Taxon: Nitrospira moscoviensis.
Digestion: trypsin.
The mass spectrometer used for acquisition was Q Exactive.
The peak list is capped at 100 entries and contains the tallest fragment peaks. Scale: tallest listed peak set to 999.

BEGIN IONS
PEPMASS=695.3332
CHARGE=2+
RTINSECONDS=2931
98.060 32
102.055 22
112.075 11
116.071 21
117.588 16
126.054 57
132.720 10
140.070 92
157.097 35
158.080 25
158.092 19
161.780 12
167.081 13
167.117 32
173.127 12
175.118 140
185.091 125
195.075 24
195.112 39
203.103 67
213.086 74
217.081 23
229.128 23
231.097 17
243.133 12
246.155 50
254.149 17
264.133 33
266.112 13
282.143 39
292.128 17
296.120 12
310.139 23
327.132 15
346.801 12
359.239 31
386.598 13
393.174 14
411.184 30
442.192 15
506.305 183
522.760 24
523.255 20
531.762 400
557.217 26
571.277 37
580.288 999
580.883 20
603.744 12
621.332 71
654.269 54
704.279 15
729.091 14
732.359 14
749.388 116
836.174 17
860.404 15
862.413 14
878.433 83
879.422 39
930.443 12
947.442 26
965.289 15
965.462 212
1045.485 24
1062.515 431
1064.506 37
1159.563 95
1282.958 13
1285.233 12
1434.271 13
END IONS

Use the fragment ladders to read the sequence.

Neutral precursor mass: 1388.652 Da, from m/z 695.3332 at charge 2+.

y ions in order from the C-terminus, measured from water plus a proton (19.018):
y1 175.118: +156.100 = R
y2 246.155: +71.037 = A
y3 359.239: +113.084 = L/I
y4 506.305: +147.066 = F
y5 621.332: +115.027 = D
y6 749.388: +128.056 = Q
y7 878.433: +129.045 = E
y8 965.462: +87.029 = S
y9 1062.515: +97.053 = P
y10 1159.563: +97.048 = P
Step from the final y ion to the whole peptide (MH+): 230.10 = a gap that fits E + T, or M + V (order open)

These singly charged ions give only part of the sequence: <gap 230.10>PPSEQDFLAR. L stands for leucine or isoleucine, which have the same mass.

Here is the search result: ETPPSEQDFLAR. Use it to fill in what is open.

ET accounts for the 230.10 gap (calc. 230.090).
Total: 1388.657 Da calculated, 1388.652 Da from the precursor.

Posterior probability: 99%
Labelled peaks:
- 175.118: y1
- 246.155: y2
- 359.239: y3
- 506.305: y4
- 621.332: y5
- 749.388: y6
- 878.433: y7
- 965.462: y8
- 1062.515: y9
- 531.762: y9²⁺
- 1159.563: y10
- 580.288: y10²⁺
- 231.097: b2
- 158.092: y1-NH3
- 229.128: y2-NH3
- 732.359: y6-NH3
- 1045.485: y9-NH3
- 522.760: y9-H2O²⁺
- 571.277: y10-H2O²⁺
- 213.086: b2-H2O
- 310.139: b3-H2O
- 102.055: a1
- 203.103: a2
- 157.097: PS-CO internal
- 167.081: PS-H2O internal
- 167.117: PP-CO internal
- 185.091: PS internal
- 195.112: PP internal
- 217.081: SE internal
- 264.133: PPS-H2O internal
- 282.143: PPS internal
- 411.184: PPSE internal
- 442.192: PSEQ internal
- 557.217: PSEQD internal
- 654.269: PPSEQD internal